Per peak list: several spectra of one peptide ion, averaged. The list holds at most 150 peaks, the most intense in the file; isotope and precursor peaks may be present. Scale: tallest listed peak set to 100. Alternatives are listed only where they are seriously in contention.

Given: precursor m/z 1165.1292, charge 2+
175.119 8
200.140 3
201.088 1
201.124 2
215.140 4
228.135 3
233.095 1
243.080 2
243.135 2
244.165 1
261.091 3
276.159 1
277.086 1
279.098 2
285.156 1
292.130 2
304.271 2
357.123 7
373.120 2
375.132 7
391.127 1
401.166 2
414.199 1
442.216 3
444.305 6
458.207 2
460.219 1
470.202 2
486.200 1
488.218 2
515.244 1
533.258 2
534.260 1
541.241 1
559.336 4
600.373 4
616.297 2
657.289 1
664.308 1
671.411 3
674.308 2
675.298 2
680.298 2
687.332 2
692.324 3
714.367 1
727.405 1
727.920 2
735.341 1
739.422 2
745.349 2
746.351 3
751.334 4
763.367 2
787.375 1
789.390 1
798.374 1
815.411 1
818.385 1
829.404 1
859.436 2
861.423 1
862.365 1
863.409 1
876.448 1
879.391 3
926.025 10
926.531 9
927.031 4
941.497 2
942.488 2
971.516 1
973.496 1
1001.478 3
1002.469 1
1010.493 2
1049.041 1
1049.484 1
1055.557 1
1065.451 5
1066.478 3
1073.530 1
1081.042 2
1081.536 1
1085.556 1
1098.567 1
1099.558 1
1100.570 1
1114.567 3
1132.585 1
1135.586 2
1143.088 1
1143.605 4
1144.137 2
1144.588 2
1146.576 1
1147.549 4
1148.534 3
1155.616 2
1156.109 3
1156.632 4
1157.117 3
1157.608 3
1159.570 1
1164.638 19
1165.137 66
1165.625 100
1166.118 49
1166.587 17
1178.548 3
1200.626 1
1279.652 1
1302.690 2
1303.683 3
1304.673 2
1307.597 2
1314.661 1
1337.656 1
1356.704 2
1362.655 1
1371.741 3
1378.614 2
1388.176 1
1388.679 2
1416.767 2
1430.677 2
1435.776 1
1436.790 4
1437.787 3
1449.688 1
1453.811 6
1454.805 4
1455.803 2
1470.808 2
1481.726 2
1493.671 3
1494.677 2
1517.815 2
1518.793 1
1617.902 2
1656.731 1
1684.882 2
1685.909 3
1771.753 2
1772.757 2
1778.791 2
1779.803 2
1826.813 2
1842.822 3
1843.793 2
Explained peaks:
175.119	y1 +R
444.305	y3 +IR
559.336	y4 +D
1453.811	y14
727.405	y14^2+
926.025	y18^2+
201.124	b2 +TV
692.324	b6
763.367	b7 +A
876.448	b8 +I
973.496	b9 +P
714.367	y6-NH3
1435.776	y14-H2O
1436.790	y14-NH3
674.308	b6-H2O
675.298	b6-NH3
745.349	b7-H2O
746.351	b7-NH3
859.436	b8-NH3
1156.109	prec-H2O^2+
1156.632	prec-NH3^2+
1165.137	prec^2+
285.156	internal-NVA
401.166	internal-GDDI
926.531	y18^2+ iso1
927.031	y18^2+ iso2
1157.117	prec-NH3^2+ iso1
1157.608	prec-NH3^2+ iso2
1165.625	prec^2+ iso1
1166.118	prec^2+ iso2
1437.787	y14-NH3 iso1
1454.805	y14 iso1
1455.803	y14 iso2
Putative IDs:
#1 TVYDNVAIPLIIAGASGDDIRR | fairly high, 90%
Modifications: none | Elemental formula: C102H169N29O33 | Intensity explained: 55% | Bonds covered: 9 of 21 | Protein's organism: Escherichia coli | Order taken from the database: T1-V2, Y3-D4, N5-V6, L10-D18, I20-R21

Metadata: The origin of the sample is Escherichia coli. The fragmentation method was HCD.